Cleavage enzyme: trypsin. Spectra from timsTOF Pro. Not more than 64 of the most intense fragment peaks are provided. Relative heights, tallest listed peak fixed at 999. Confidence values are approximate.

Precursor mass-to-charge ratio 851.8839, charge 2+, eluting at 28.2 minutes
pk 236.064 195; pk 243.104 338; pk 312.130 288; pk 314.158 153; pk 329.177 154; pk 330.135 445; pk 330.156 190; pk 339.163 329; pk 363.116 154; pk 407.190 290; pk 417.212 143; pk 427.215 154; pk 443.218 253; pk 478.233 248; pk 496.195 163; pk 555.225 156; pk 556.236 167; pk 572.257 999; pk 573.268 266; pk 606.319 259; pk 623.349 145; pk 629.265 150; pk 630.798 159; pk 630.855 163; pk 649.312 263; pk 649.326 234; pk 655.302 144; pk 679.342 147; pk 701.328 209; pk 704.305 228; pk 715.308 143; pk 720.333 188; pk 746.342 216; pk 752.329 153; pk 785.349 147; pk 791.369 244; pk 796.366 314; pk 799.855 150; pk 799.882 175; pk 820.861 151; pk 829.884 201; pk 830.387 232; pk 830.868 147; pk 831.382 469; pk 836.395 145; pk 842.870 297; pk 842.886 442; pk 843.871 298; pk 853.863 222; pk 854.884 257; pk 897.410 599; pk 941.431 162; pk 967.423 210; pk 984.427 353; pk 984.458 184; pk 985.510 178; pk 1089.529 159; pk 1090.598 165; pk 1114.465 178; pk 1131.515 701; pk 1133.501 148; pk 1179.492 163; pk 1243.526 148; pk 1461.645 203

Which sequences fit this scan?
NQSLEFSTM[Oxidation]K[Carbamyl]AEMK
Confidence: highly likely, 90%

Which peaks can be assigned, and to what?
| m/z | ion |
|---|---|
| 243.10 | b2+ |
| 312.13 | b3-H2O+ |
| 329.18 | QSL internal |
| 330.14 | b3+ |
| 407.19 | y3+ |
| 443.22 | b4+ |
| 478.23 | y4+ |
| 555.23 | b5-NH3+ |
| 572.26 | b5+ |
| 649.33 | y5+ |
| 701.33 | b6-H2O+ |
| 704.31 | b12-H2O++ |
| 796.37 | y6+ |
| 842.89 | parent-H2O++ |
| 897.41 | y7+ |
| 967.42 | y8-NH3+ |
| 984.46 | y8+ |
| 1114.47 | y9-NH3+ |
| 1131.52 | y9+ |
| 1243.53 | y10-NH3+ |

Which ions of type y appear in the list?
y3, y4, y5, y6, y7, y8 and y9.

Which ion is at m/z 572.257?
m/z 572.257 = b5+; the first 5 residues (NQSLE), charge 1+.